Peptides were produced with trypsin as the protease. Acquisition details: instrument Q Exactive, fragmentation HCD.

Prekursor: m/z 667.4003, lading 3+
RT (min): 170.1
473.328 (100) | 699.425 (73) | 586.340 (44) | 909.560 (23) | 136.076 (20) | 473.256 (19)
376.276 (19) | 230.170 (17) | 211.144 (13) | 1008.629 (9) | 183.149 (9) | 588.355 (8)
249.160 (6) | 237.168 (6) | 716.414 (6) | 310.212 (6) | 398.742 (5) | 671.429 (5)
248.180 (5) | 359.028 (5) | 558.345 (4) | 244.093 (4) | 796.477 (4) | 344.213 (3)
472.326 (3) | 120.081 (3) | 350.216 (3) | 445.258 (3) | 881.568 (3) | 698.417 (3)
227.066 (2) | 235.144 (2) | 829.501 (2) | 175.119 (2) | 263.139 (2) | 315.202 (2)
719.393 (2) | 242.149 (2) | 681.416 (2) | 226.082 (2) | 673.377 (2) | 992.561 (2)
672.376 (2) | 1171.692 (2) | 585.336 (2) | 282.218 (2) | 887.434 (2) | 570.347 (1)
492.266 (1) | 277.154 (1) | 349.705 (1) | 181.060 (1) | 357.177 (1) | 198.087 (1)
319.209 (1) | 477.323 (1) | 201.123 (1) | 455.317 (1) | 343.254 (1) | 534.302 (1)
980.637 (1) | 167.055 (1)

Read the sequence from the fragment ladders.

Precursor m/z 667.4003 at 3+ works out to 1999.179 Da neutral mass.

From a start of water plus a proton (19.018), the y ions read from the C-terminal end:
y1 376.276: +357.258 = K(+229.16)
y2 473.328: +97.052 = P
y3 588.355: +115.027 = D
y4 716.414: +128.059 = Q
y5 829.501: +113.087 = L/I
y6 992.561: +163.060 = Y
Difference between MH+ and the last y ion: 1007.63 = a stretch of undetermined residues

Stepping through the b ions from the N-terminus, beginning from a proton (1.007):
b1 344.213: +343.206 = N with the terminal +229.16
b2 473.256: +129.043 = E
b3 586.340: +113.084 = L/I
b4 699.425: +113.085 = L/I
b5 796.477: +97.052 = P
b6 909.560: +113.083 = L/I
b7 1008.629: +99.069 = V
b8 1171.692: +163.063 = Y

The sequence assigned to this spectrum is [+229.1629]-NELIPLVYIQDPK[+229.1629], and its computed mass is 1999.176 Da. Caveat: nothing in these steps tells L from I.

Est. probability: 0.99
Assignments:
473.33	y2
699.43	b4
586.34	b3
909.56	b6
136.08	Imm-Y
473.26	b2
376.28	y1
230.17	whole tag
211.14	int(IP)
1008.63	b7
183.15	int(IP-CO)
588.36	y3
249.16	int(YI-CO)
237.17	y2++
716.41	y4
310.21	int(PLV)
671.43	a4
558.35	a3
244.09	int(QD)
796.48	b5
344.21	b1
445.26	a2
881.57	a6
235.14	int(VY-CO)
829.50	y5
263.14	int(VY)
242.15	int(IQ)
681.42	b4-H2O
992.56	y6
1171.69	b8
570.35	y3-H2O
277.15	int(YI)
349.71	y4-H2O++
357.18	int(IQD)
455.32	y2-H2O
980.64	a7